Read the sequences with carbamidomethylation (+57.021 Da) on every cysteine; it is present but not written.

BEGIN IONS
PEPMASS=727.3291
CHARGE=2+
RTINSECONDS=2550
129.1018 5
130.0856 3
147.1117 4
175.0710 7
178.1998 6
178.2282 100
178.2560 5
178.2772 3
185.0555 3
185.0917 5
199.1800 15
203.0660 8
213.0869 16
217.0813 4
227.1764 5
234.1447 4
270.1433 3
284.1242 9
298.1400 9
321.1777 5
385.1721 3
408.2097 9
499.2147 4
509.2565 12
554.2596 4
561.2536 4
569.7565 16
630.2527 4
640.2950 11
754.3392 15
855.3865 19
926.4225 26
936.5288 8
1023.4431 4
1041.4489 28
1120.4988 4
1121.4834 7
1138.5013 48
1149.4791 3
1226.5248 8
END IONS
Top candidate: DSLPDATNMTSSSK (very high, 99%)
Modified residues: none; Formula: C57H96N16O26S; Precursor error: +2.3 ppm; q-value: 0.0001; Precursor neutral mass: 1452.644 Da; Order taken from the database: D1-S2
Peak assignments:
147.11,y1
234.14,y2
321.18,y3
408.21,y4
509.26,y5
640.30,y6
754.34,y7
855.39,y8
926.42,y9
1041.45,y10
1138.50,y11
569.76,y11²⁺
203.07,b2
129.10,y1-H2O
130.09,y1-NH3
1023.44,y10-H2O
1120.50,y11-H2O
1121.48,y11-NH3
185.06,b2-H2O
298.14,b3-H2O
175.07,a2
185.09,int. PD-CO
213.09,int. PD
284.12,int. PDA
385.17,int. PDAT
499.21,int. PDATN
630.25,int. PDATNM

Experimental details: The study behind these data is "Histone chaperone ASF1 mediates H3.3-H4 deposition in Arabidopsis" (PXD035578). Sample origin: Arabidopsis thaliana. Sample details: strain: Col-0; method: IP-MS, 140 min gradient, Orbitrap. Proteins were digested with trypsin. Acquired with HCD fragmentation.